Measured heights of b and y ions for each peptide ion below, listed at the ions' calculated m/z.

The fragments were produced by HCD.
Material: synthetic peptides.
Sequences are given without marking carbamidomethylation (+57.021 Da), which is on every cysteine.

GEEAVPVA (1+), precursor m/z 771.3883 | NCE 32
BEGIN PEAKS
187.071	0.430 [b2]
189.123	0.040 [y2]
286.176	1.000 [y3]
316.114	0.350 [b3]
385.245	0.030 [y4]
387.151	0.620 [b4]
486.219	0.110 [b5]
583.272	0.040 [b6]
END PEAKS

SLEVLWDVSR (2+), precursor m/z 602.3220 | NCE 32
BEGIN PEAKS
175.119	0.060 [y1]
201.123	0.790 [b2]
262.151	0.080 [y2]
330.166	0.700 [b3]
361.219	0.240 [y3]
388.208	0.030 [y6^2+]
429.234	0.220 [b4]
476.246	0.370 [y4]
542.318	0.040 [b5]
662.326	1.000 [y5]
728.398	0.020 [b6]
775.410	0.990 [y6]
874.478	0.660 [y7]
1003.521	0.670 [y8]
END PEAKS

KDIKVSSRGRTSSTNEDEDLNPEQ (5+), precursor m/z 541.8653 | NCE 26
BEGIN PEAKS
147.076	0.350 [y1]
244.129	0.050 [b2]
276.119	0.020 [y2]
373.172	0.260 [y3]
487.215	0.040 [y4]
501.946	0.030 [b14^3+]
539.960	0.160 [b15^3+]
582.975	0.170 [b16^3+]
600.299	0.020 [y5]
621.317	0.320 [b17^3+]
664.331	0.140 [b18^3+]
702.673	1.000 [b19^3+]
740.368	0.280 [b20^3+]
778.382	0.450 [b21^3+]
931.472	0.020 [b17^2+]
1053.506	0.100 [b19^2+]
1110.049	0.020 [b20^2+]
END PEAKS

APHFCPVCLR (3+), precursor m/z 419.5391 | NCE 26
BEGIN PEAKS
169.097	0.030 [b2]
175.119	0.110 [y1]
224.620	0.040 [y3^2+]
288.203	0.100 [y2]
306.156	0.030 [b3]
307.131	0.060 [b5^2+]
322.681	0.120 [y5^2+]
355.658	0.130 [b6^2+]
405.192	0.010 [b7^2+]
448.234	1.000 [y3]
453.224	0.030 [b4]
544.760	0.040 [y8^2+]
547.302	0.110 [y4]
593.286	0.060 [y9^2+]
613.255	0.350 [b5]
644.355	0.220 [y5]
710.308	0.020 [b6]
804.385	0.020 [y6]
809.376	0.020 [b7]
951.454	0.040 [y7]
END PEAKS

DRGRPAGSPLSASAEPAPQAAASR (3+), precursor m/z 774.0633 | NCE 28
BEGIN PEAKS
726.863	1.000 [b15^2+]
810.908	0.250 [b17^2+]
868.464	1.000 [y9]
END PEAKS

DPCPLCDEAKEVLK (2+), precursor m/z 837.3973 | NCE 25
BEGIN PEAKS
147.113	0.060 [y1]
213.087	0.030 [b2]
260.197	0.070 [y2]
359.265	0.030 [y3]
373.118	0.190 [b3]
488.308	0.020 [y4]
583.254	0.030 [b5]
616.403	0.020 [y5]
651.342	0.180 [y11^2+]
658.268	0.020 [b11^2+]
687.440	0.010 [y6]
707.802	0.030 [b12^2+]
731.357	0.280 [y12^2+]
743.285	0.030 [b6]
764.345	0.030 [b13^2+]
779.884	1.000 [y13^2+]
816.483	0.030 [y7]
858.312	0.020 [b7]
931.509	0.030 [y8]
987.355	0.010 [b8]
1058.392	0.020 [b9]
1091.540	0.060 [y9]
1204.624	0.030 [y10]
1301.677	0.270 [y11]
1315.529	0.020 [b11]
1414.598	0.030 [b12]
1461.708	0.030 [y12]
1527.682	0.030 [b13]
END PEAKS

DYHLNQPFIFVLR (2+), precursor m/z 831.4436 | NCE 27
BEGIN PEAKS
175.119	0.110 [y1]
288.203	0.070 [y2]
387.271	0.050 [y3]
416.156	0.940 [b3]
529.241	0.430 [b4]
534.340	0.150 [y4]
643.283	0.240 [b5]
647.424	0.040 [y5]
692.398	1.000 [y11^2+]
771.342	0.410 [b6]
773.930	0.310 [y12^2+]
794.492	0.030 [y6]
868.395	0.010 [b7]
891.545	0.830 [y7]
1015.463	0.020 [b8]
1019.604	0.260 [y8]
1128.547	0.040 [b9]
1133.647	0.650 [y9]
1246.731	0.370 [y10]
1275.616	0.030 [b10]
END PEAKS

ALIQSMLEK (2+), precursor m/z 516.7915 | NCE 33
BEGIN PEAKS
147.113	0.170 [y1]
185.128	0.900 [b2]
276.155	0.150 [y2]
298.213	0.100 [b3]
368.189	0.030 [y6^2+]
389.239	0.220 [y3]
424.731	0.210 [y7^2+]
426.271	0.010 [b4]
481.273	0.020 [y8^2+]
520.280	0.140 [y4]
607.312	0.920 [y5]
735.371	0.970 [y6]
848.455	1.000 [y7]
961.539	0.030 [y8]
END PEAKS